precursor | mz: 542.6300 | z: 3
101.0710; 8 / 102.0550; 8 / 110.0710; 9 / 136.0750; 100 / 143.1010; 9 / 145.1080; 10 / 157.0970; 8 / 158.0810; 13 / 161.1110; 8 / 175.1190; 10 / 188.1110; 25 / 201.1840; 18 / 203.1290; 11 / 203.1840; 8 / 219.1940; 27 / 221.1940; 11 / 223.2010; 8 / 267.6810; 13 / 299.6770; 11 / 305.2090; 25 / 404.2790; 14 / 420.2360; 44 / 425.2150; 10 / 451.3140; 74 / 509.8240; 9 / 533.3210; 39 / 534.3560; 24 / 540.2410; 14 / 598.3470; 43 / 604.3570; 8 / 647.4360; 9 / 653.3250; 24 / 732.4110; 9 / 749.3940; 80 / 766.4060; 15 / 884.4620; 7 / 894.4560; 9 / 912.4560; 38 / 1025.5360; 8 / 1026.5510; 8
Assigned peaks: 101.0710 is imm(Q) | 102.0550 is imm(E) | 136.0750 is imm(Y) | 175.1190 is y1 | 305.2090 is cleaved tag | 404.2790 is b1 | 425.2150 is y3 | 533.3210 is b2 | 540.2410 is y4 | 604.3570 is b3 | 653.3250 is y5 | 732.4110 is b4 | 749.3940 is y6-NH3 | 766.4060 is y6 | 894.4560 is y7
Assignment: [iTRAQ8plex]-VEAQQLIDSYR - very strong, 99%
Modified residues: an iTRAQ 8-plex tag on the N-terminus
Chemical formula: C64[13C]7H116N19[15N]O23
Theoretical neutral mass: 1624.8727 Da
Mass error: -2.8 ppm
Intensity explained: 45%
Bond coverage: 9 of 10
Protein: V-type proton ATPase subunit G (PHATR_44050, B5Y573)
Position in protein: 38-48
Protein's organism: Phaeodactylum tricornutum
Order not shown by the fragments: S9-Y10

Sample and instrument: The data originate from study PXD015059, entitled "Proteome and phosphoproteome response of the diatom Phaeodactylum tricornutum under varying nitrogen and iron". The material is from Phaeodactylum tricornutum. Conditions of this sample: material: cells. For digestion, trypsin was used. Acquired on LTQ Orbitrap Velos.